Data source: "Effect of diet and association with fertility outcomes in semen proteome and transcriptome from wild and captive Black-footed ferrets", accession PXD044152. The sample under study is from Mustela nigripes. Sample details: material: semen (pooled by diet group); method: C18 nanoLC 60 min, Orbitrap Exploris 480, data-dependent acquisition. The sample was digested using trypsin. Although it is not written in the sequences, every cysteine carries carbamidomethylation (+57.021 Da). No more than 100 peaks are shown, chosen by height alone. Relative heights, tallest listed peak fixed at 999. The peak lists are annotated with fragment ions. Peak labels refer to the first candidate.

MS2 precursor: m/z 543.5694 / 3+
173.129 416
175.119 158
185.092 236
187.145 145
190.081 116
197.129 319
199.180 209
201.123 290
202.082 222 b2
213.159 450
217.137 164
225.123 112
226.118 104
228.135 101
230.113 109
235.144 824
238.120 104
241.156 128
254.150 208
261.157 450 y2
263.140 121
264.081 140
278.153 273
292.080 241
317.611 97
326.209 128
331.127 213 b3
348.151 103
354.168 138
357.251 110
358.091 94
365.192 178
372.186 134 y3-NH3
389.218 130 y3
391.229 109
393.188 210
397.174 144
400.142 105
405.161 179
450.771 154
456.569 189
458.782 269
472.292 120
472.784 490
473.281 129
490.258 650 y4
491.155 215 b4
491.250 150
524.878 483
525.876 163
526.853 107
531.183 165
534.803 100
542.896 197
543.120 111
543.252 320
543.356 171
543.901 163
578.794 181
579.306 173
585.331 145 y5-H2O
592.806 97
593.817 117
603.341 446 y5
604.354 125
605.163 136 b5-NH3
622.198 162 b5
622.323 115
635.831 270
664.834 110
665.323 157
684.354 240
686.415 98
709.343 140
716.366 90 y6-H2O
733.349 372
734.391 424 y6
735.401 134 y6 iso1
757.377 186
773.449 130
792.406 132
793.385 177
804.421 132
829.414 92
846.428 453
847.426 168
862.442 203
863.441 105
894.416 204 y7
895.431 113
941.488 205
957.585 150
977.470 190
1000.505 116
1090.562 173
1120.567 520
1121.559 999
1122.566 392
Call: SNECMLCMLTQNK
Assignment confidence: very high
Mods: only the fixed ones; Chemical formula: C63H109N19O23S4; Calculated monoisotopic mass: 1627.6827 Da; Share of listed intensity explained: 18%